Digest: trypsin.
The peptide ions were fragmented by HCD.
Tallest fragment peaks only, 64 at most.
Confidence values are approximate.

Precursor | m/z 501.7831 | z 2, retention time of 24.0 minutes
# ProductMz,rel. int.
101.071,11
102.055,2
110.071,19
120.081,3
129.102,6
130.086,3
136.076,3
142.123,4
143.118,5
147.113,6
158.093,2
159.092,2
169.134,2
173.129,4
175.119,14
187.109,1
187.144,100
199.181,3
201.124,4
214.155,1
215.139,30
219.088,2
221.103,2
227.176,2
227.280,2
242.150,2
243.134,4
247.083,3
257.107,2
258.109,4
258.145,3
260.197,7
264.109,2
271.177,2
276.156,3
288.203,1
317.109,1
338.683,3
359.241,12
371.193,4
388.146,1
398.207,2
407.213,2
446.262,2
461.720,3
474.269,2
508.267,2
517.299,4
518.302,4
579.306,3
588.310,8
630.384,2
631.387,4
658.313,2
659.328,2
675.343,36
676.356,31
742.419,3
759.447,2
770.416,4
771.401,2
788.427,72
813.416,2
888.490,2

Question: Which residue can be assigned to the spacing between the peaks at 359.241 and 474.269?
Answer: Observed 115.028, residue mass 115.027, matched to aspartate (D).

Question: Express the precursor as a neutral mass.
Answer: 1001.552 Da, which is the difference m/z − 1.00728 multiplied by 2.

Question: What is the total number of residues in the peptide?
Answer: Number of residues: 9.

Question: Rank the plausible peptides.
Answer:
#1 TILSNDALR (almost certain, 99%)

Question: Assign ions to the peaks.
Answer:
ion	m/z
y1	175.119
y2	288.203
y3	359.241
y4	474.269
y5	588.310
y6	675.343
y7	788.427
b2	215.139
y1-NH3	158.093
y2-NH3	271.177
y6-NH3	658.313
y7-H2O	770.416
y7-NH3	771.401
a2	187.144
int LS-CO	173.129
int IL-CO	199.181
int LS	201.124
int IL	227.176
int SND	317.109
int SNDA	388.146